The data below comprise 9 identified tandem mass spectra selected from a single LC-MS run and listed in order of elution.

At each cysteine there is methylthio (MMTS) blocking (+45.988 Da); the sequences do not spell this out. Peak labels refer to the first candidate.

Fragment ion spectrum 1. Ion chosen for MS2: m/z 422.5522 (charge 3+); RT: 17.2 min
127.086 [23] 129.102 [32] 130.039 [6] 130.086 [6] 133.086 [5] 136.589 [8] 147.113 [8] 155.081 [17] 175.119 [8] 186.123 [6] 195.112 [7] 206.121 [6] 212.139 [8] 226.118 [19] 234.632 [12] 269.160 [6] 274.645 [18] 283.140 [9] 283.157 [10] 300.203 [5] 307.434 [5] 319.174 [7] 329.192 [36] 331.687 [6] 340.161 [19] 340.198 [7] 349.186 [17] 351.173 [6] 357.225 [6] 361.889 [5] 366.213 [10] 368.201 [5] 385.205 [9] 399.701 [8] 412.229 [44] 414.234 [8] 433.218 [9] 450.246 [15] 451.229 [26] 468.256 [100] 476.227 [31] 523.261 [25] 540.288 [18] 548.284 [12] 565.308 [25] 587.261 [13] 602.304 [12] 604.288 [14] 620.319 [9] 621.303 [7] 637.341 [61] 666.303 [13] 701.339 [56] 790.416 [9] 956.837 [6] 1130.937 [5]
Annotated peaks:
y_1 +R: 175.119
y_2++ +P: 136.589
y_3 +G: 329.192
y_4 +M[Oxidation]: 476.227
y_5 +Q: 604.288
y_6 +P: 701.339
y_6++: 351.173
y_7++ +P: 399.701
b_2 +KG: 186.123
b_4++ +PQ: 206.121
b_5 +G: 468.256
b_5++: 234.632
b_6 +P: 565.308
b_6++: 283.157
b_7++ +P: 331.687
b_8 +Q: 790.416
y_4-CH4SO: 412.229
y_5-CH4SO: 540.288
y_5-NH3: 587.261
y_6-CH4SO: 637.341
y_6-CH4SO++: 319.174
b_3-H2O++: 133.086
b_5-H2O: 450.246
b_5-NH3: 451.229
b_5-NH3++: 226.118
b_6-NH3: 548.284
b_6-NH3++: 274.645
GP-CO internal: 127.086
GP internal: 155.081
PP internal: 195.112
GPQ internal: 283.140
GPQG internal: 340.161
Peptide candidates:
* KGPQGPPQM[Oxidation]GPR	0.99
PTMs: oxidation on M9; Elemental formula: C53H88N18O16S; Precursor mass error: +0.1 ppm; Matched intensity: 74%; Order not shown by the fragments: K1-G2, P3-Q4

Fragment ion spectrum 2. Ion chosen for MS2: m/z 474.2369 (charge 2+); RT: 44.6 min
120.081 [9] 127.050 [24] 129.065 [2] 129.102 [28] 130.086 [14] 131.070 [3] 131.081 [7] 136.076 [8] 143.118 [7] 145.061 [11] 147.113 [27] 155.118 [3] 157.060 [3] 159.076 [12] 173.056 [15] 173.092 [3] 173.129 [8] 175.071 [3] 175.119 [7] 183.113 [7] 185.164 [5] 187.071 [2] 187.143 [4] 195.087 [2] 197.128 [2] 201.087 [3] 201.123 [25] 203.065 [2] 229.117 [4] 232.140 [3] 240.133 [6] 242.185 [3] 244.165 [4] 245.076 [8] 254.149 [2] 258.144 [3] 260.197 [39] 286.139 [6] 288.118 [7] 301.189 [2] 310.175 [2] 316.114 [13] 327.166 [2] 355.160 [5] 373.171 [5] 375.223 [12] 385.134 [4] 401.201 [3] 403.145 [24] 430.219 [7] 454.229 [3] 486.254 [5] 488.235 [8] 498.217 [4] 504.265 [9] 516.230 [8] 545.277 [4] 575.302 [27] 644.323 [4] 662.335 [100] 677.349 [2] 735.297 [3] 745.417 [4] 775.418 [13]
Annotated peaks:
y_1 +K: 147.113
y_2 +L: 260.197
y_3 +D: 375.223
y_4 +E: 504.265
y_5 +A: 575.302
y_6 +S: 662.335
y_7 +I: 775.418
b_2 +GD: 173.056
b_3 +I: 286.139
b_4 +S: 373.171
y_1-H2O: 129.102
y_1-NH3: 130.086
y_2-H2O: 242.185
y_4-H2O: 486.254
y_6-H2O: 644.323
b_4-H2O: 355.160
a_2: 145.061
a_3: 258.144
SA-CO internal: 131.081
SA internal: 159.076
AE-CO internal: 173.092
IS-CO internal: 173.129
IS-H2O internal: 183.113
AE internal: 201.087
IS internal: 201.123
DI internal: 229.117
ED internal: 245.076
SAE internal: 288.118
AED internal: 316.114
ISAE internal: 401.201
SAED internal: 403.145
Peptide candidates:
* GDISAEDLK	0.99
PTMs: none; Elemental formula: C39H66N10O17; Precursor mass error: -1.6 ppm; Matched intensity: 74%; Order not shown by the fragments: G1-D2

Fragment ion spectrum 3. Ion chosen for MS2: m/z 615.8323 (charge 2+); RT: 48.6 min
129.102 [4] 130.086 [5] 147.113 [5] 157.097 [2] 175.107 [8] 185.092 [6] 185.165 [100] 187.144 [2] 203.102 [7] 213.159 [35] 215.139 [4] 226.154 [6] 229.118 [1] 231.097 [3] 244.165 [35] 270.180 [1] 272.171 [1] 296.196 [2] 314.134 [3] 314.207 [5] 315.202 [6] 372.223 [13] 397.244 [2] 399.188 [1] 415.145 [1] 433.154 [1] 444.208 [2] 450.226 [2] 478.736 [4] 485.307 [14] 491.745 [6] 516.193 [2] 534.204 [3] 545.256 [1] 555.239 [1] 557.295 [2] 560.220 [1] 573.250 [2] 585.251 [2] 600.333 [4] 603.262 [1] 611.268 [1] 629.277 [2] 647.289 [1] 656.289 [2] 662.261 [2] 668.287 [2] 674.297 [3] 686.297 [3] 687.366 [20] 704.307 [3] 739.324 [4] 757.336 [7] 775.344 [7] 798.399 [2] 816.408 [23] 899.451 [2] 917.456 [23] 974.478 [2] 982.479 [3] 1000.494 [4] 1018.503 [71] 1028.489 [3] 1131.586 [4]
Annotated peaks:
y_1 +K: 147.113
y_2 +P: 244.165
y_3 +A: 315.202
y_4 +G: 372.223
y_5 +L: 485.307
y_6 +D: 600.333
y_7 +S: 687.366
y_8 +E: 816.408
y_9 +T: 917.456
y_10 +T: 1018.503
y_11 +I: 1131.586
b_2 +VI: 213.159
b_3 +T: 314.207
y_1-H2O: 129.102
y_1-NH3: 130.086
y_2-H2O: 226.154
y_8-H2O: 798.399
y_9-H2O: 899.451
y_9-H2O++: 450.226
y_10-H2O: 1000.494
y_11-H2O++: 557.295
b_3-H2O: 296.196
b_4-H2O: 397.244
a_2: 185.165
TT-CO internal: 175.107
TT-H2O internal: 185.092
IT-CO internal: 187.144
TT internal: 203.102
IT internal: 215.139
DL internal: 229.118
TE internal: 231.097
TESD internal: 433.154
Peptide candidates:
* VITTESDLGAPK	0.99
PTMs: none; Elemental formula: C53H91N13O20; Precursor mass error: -0.2 ppm; Matched intensity: 84%; Order not shown by the fragments: none

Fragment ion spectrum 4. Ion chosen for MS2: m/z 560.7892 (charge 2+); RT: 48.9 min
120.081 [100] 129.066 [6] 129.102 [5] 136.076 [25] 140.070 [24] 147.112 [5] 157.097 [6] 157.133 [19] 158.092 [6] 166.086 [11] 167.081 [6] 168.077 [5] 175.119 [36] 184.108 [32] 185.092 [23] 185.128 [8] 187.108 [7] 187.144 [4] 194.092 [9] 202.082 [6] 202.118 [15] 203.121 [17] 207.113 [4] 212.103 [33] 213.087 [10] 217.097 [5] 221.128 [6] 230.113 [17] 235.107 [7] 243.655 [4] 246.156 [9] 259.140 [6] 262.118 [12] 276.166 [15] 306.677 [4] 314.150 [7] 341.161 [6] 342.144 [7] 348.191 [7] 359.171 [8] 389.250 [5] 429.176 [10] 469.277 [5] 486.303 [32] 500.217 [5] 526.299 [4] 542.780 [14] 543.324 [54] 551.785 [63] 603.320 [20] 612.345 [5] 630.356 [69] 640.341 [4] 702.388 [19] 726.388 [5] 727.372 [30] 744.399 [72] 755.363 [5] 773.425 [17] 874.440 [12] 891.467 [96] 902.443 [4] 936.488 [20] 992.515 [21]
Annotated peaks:
y_1 +R: 175.119
y_2 +T: 276.166
y_3 +L: 389.250
y_4 +P: 486.303
y_5 +G: 543.324
y_6 +S: 630.356
y_7 +N: 744.399
y_8 +F: 891.467
y_9 +T: 992.515
b_2 +QT: 230.113
y_1-NH3: 158.092
y_2-NH3: 259.140
y_4-NH3: 469.277
y_5-NH3: 526.299
y_6-H2O: 612.345
y_6-H2O++: 306.677
y_7-H2O: 726.388
y_7-NH3: 727.372
y_8-NH3: 874.440
b_2-H2O: 212.103
b_2-NH3: 213.087
b_3-H2O: 359.171
a_2: 202.118
p-H2O++: 551.785
NS internal: 202.082
FN internal: 262.118
immonium F: 120.081
Peptide candidates:
* QTFNSGPLTR	0.99
PTMs: none; Elemental formula: C48H77N15O16; Precursor mass error: -3.1 ppm; Matched intensity: 66%; Order not shown by the fragments: none

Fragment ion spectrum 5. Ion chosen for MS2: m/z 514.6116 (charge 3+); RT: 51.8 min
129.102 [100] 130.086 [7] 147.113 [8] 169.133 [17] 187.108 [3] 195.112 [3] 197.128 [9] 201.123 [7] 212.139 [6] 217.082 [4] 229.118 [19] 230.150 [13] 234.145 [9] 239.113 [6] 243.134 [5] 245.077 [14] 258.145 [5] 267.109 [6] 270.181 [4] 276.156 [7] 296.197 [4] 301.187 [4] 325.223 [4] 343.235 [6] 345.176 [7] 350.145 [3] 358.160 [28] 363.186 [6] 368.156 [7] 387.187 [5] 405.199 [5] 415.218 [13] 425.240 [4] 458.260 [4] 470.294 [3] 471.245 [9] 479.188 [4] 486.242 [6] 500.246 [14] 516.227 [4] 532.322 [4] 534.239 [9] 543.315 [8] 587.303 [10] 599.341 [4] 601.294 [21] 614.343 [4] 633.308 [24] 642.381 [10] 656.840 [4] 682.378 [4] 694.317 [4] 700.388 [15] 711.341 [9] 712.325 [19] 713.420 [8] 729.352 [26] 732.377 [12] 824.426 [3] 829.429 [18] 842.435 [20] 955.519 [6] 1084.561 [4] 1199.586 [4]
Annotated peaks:
y_1 +K: 147.113
y_2 +S: 234.145
y_3 +E: 363.186
y_4 +H: 500.246
y_5 +T: 601.294
y_6 +Q: 729.352
y_7 +I: 842.435
y_8 +L: 955.519
y_9 +E: 1084.561
y_10 +D: 1199.586
y_11++ +L: 656.840
b_2 +TK: 230.150
b_3 +L: 343.235
b_4 +D: 458.260
b_5 +E: 587.303
b_6 +L: 700.388
y_1-H2O: 129.102
y_1-NH3: 130.086
y_3-H2O: 345.176
y_6-H2O: 711.341
y_6-NH3: 712.325
y_7-H2O: 824.426
b_2-H2O: 212.139
b_3-H2O: 325.223
b_6-H2O: 682.378
THE-H2O internal: 350.145
LDE internal: 358.160
THE internal: 368.156
LDEL internal: 471.245
Peptide candidates:
* TKLDELIQTHESK	0.99
PTMs: none; Elemental formula: C66H112N18O24; Precursor mass error: +2.1 ppm; Matched intensity: 58%; Order not shown by the fragments: T1-K2

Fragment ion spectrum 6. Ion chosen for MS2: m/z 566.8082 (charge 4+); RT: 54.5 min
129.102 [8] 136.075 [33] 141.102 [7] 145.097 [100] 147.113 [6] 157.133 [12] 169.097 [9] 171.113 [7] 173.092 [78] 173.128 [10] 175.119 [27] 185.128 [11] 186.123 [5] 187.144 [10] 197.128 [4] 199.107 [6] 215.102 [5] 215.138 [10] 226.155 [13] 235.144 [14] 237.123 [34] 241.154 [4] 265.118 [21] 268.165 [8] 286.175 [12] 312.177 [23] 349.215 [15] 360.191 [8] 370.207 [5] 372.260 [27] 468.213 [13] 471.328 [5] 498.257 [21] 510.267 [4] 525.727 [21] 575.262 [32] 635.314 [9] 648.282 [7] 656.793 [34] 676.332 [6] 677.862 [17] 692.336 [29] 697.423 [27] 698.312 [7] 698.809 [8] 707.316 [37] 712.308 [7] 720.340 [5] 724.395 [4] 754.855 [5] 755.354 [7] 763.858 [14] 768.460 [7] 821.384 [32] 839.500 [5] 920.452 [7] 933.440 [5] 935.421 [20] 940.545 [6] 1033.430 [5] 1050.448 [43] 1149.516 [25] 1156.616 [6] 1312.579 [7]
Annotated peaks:
y_1 +K: 147.113
y_3 +PK: 372.260
y_4 +V: 471.328
y_6 +PE: 697.423
y_6++: 349.215
y_7 +A: 768.460
y_8 +A: 839.500
y_9 +T: 940.545
y_11 +SE: 1156.616
y_13++ +PT: 677.862
b_2 +LA: 185.128
b_4 +QG: 370.207
y_1-H2O: 129.102
b_8-H2O: 724.395
a_2: 157.133
Peptide candidates:
* LAQGISATPAPTSETAAPEVPKK	0.90
PTMs: none; Elemental formula: C99H166N26O34; Precursor mass error: -1.0 ppm; Matched intensity: 16%; Order not shown by the fragments: L1-A2, Q3-G4, I5-A10, P11-T12, S13-E14, P18-E19, P21-K22
Likely co-fragmented peptide: TALTYVDNEGHWHR, charge 3, m/z 566.94; its peaks: b_2 173.092, y_1 175.119, b_3 286.175, y_2 312.177, y_3 498.257, y_4 635.314, y_5 692.336, y_6 821.384, y_7 935.421, y_8 1050.448, y_9 1149.516, y_10 1312.579

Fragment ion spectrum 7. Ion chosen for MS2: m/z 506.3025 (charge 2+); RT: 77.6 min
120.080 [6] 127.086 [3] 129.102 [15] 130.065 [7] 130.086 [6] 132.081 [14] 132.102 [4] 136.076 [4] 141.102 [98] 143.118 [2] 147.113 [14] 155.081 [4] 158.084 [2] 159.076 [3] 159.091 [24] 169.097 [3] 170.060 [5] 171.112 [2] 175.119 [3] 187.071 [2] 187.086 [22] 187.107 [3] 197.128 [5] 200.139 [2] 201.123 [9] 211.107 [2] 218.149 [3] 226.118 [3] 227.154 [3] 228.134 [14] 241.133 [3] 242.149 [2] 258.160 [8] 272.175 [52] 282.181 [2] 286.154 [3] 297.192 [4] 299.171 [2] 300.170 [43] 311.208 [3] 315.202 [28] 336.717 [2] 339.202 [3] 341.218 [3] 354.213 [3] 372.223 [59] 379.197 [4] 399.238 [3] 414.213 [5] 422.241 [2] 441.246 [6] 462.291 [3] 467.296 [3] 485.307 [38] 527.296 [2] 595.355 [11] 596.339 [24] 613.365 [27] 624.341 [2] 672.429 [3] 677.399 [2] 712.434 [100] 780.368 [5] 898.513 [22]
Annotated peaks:
y_1 +K: 147.113
y_2 +A: 218.149
y_3 +P: 315.202
y_4 +G: 372.223
y_5 +I: 485.307
y_6 +Q: 613.365
y_7 +V: 712.434
y_8 +W: 898.513
b_2 +LW: 300.170
b_3 +V: 399.238
b_4 +Q: 527.296
y_1-H2O: 129.102
y_1-NH3: 130.086
y_2-H2O: 200.139
y_2-NH3: 201.123
y_3-H2O: 297.192
y_4-H2O: 354.213
y_6-NH3: 596.339
y_8-NH3++: 441.246
a_2: 272.175
GP-CO internal: 127.086
PA-CO internal: 141.102
IG-CO internal: 143.118
GP internal: 155.081
PA internal: 169.097
IG internal: 171.112
GPA internal: 226.118
VQ internal: 228.134
QI internal: 242.149
WV-CO internal: 258.160
WV internal: 286.154
QIG internal: 299.171
IGPA internal: 339.202
VQI internal: 341.218
WVQ internal: 414.213
immonium W: 159.091
Peptide candidates:
* LWVQIGPAK	0.99
PTMs: none; Elemental formula: C49H78N12O11; Precursor mass error: -0.8 ppm; Matched intensity: 83%; Order not shown by the fragments: none

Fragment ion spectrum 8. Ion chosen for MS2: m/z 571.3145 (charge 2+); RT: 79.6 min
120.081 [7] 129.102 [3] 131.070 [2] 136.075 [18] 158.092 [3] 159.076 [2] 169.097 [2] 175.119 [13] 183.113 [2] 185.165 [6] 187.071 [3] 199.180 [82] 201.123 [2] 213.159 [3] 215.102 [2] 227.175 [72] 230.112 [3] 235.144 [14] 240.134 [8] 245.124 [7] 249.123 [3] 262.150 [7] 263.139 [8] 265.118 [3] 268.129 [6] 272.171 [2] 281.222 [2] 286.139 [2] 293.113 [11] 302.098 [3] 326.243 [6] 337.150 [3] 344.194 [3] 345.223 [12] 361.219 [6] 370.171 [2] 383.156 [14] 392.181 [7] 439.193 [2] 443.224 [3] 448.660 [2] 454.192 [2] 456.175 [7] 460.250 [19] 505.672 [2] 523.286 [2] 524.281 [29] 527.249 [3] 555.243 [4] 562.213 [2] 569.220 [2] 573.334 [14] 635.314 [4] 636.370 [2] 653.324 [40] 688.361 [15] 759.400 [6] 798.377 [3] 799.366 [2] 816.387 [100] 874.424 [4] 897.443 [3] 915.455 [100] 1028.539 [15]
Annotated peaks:
y_1 +R: 175.119
y_2 +S: 262.150
y_3 +V: 361.219
y_4 +Y: 524.281
y_5 +E: 653.324
y_6 +Y: 816.387
y_7 +V: 915.455
y_8 +L: 1028.539
b_2 +LL: 227.175
b_3 +V: 326.243
y_1-NH3: 158.092
y_2-NH3: 245.124
y_3-NH3: 344.194
y_5-H2O: 635.314
y_6-H2O: 798.377
y_6-NH3: 799.366
y_7-H2O: 897.443
a_2: 199.180
LV-CO internal: 185.165
LV internal: 213.159
VY-CO internal: 235.144
VY internal: 263.139
YE-CO internal: 265.118
YE internal: 293.113
VYE internal: 392.181
YEY internal: 456.175
VYEY internal: 555.243
immonium Y: 136.075
Peptide candidates:
* LLVYEYVSR	0.99
PTMs: none; Elemental formula: C54H84N12O15; Precursor mass error: -3.0 ppm; Matched intensity: 78%; Order not shown by the fragments: none

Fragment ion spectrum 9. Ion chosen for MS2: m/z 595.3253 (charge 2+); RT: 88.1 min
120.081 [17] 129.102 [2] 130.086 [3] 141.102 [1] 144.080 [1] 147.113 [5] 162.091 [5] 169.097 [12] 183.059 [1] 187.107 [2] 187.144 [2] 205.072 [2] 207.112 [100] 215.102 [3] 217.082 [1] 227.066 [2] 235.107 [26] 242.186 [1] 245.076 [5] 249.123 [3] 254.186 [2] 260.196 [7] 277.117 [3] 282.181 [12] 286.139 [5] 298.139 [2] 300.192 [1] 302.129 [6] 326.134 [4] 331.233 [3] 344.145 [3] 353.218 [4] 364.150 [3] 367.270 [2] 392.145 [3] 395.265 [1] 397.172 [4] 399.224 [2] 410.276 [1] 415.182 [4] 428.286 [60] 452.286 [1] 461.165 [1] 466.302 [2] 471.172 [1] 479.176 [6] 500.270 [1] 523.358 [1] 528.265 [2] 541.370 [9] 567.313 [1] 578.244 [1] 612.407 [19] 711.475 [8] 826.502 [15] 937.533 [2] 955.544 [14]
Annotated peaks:
y_1 +K: 147.113
y_2 +I: 260.196
y_3 +A: 331.233
y_4 +P: 428.286
y_5 +L: 541.370
y_6 +A: 612.407
y_7 +V: 711.475
y_8 +D: 826.502
y_9 +E: 955.544
b_2 +SF: 235.107
b_3 +E: 364.150
b_4 +D: 479.176
b_5 +V: 578.244
y_1-H2O: 129.102
y_1-NH3: 130.086
y_2-H2O: 242.186
y_4-H2O: 410.276
y_9-H2O: 937.533
b_4-H2O: 461.165
a_2: 207.112
PA-CO internal: 141.102
PA internal: 169.097
DV-CO internal: 187.107
DV internal: 215.102
ED-CO internal: 217.082
ED-H2O internal: 227.066
ED internal: 245.076
FE-CO internal: 249.123
FE internal: 277.117
ALP internal: 282.181
DVA internal: 286.139
EDV-H2O internal: 326.134
EDV internal: 344.145
ALPA internal: 353.218
FED internal: 392.145
LPAI internal: 395.265
DVAL internal: 399.224
EDVA internal: 415.182
immonium F: 120.081
Peptide candidates:
* SFEDVALPAIK	0.99
PTMs: none; Elemental formula: C55H88N12O17; Precursor mass error: -2.5 ppm; Matched intensity: 91%; Order not shown by the fragments: S1-F2

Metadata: Origin (species): Marchantia polymorpha. Protease used: trypsin. Mass spectrometer Orbitrap Exploris 480, fragmentation HCD.